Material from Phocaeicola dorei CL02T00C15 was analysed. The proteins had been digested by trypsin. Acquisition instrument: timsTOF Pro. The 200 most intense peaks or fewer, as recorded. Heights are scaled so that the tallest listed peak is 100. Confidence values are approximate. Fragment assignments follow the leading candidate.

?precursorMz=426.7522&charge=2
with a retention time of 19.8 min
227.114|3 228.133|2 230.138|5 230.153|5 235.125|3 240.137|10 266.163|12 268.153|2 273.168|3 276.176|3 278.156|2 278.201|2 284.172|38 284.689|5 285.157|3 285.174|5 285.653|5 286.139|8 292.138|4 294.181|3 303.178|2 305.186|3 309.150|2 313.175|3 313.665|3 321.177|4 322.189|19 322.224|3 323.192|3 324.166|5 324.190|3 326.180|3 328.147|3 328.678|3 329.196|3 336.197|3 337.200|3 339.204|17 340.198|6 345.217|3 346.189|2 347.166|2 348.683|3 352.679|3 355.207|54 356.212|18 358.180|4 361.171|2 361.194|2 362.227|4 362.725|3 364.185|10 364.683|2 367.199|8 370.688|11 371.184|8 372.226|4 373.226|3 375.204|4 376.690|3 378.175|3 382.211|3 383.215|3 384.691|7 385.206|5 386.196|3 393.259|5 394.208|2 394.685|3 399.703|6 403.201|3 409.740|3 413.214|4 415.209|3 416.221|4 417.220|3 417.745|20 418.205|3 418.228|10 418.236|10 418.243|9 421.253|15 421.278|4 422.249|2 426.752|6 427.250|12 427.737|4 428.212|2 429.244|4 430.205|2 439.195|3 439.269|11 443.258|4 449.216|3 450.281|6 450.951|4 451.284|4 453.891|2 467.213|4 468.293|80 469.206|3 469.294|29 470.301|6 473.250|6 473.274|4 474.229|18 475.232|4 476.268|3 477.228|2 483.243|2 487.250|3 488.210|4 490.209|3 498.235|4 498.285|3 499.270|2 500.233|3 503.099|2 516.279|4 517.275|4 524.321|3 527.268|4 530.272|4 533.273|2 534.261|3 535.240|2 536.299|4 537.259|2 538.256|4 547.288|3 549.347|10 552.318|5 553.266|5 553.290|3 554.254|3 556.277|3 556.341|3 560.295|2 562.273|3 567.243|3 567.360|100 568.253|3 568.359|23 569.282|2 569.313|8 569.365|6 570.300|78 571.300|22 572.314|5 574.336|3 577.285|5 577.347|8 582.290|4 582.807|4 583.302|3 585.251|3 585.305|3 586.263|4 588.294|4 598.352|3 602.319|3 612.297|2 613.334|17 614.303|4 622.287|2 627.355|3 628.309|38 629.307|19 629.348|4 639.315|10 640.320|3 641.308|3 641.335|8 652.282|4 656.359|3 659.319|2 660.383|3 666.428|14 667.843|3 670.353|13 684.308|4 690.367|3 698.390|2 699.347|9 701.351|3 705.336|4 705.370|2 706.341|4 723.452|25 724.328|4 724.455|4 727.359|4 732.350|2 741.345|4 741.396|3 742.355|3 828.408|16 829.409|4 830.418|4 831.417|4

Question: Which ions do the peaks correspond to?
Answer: 284.172: y2 +HK | 355.207: y3 +A | 468.293: y4 +I | 567.360: y5 +V | 666.428: y6 +V | 723.452: y7 +G | 362.227: y7^2+ | 286.139: b3 +EGV | 385.206: b4 +V | 498.285: b5 +I | 266.163: y2-H2O | 337.200: y3-H2O | 450.281: y4-H2O | 367.199: b4-H2O | 417.745: parent-H2O^2+ | 418.236: parent-NH3^2+ | 426.752: parent^2+ | 322.189: int(IAH) | 421.253: int(VIAH) | 285.174: y2 isotope | 323.192: int(IAH) isotope | 356.212: y3 isotope | 362.725: y7^2+ isotope | 451.284: y4-H2O isotope | 469.294: y4 isotope | 470.301: y4 2nd isotope | 568.359: y5 isotope | 569.365: y5 2nd isotope | 724.455: y7 isotope

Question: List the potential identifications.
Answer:
- EGVVIAHK: 0.99

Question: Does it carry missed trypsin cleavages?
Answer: There are none.

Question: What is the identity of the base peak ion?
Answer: m/z 567.360: y5, the last 5 residues (VIAHK), charge 1+.

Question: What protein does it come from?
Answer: Beta-lactamase (cfxA, A0A4R4GF13), residues 247 to 254.